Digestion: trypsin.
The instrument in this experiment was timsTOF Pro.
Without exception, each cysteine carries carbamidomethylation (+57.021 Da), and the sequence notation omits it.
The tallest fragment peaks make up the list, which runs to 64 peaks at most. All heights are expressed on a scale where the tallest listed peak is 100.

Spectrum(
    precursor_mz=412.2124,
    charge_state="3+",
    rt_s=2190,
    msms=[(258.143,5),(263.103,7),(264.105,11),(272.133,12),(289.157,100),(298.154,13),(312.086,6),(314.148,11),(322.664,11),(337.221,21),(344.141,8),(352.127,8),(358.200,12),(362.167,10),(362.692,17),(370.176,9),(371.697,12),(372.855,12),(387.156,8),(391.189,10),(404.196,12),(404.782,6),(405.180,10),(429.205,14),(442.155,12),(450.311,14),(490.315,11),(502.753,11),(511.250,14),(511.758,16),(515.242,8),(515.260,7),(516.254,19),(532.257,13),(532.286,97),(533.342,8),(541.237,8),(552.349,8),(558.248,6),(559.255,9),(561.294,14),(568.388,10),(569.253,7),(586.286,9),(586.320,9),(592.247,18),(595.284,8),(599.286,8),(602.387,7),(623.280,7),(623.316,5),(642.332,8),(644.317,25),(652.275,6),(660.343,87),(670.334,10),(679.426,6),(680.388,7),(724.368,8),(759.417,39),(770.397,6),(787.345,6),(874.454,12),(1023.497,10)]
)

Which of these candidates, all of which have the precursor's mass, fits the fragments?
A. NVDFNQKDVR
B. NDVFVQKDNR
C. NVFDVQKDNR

Option C, NVFDVQKDNR. Tally of matched b and y ions: 2 for A, 5 for B and 7 for C.

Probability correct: 99%
Labelled peaks: internal FD at 263.103; y2-NH3 at 272.133; y2 at 289.157; y6-NH3^2+ at 371.697; y3-NH3 at 387.156; y3 at 404.196; y7-NH3^2+ at 429.205; y8-NH3^2+ at 502.753; y8^2+ at 511.250; y4-NH3 at 515.260; y4 at 532.286; b5-NH3 at 558.248; y5-H2O at 642.332; y5 at 660.343; y6 at 759.417; y7 at 874.454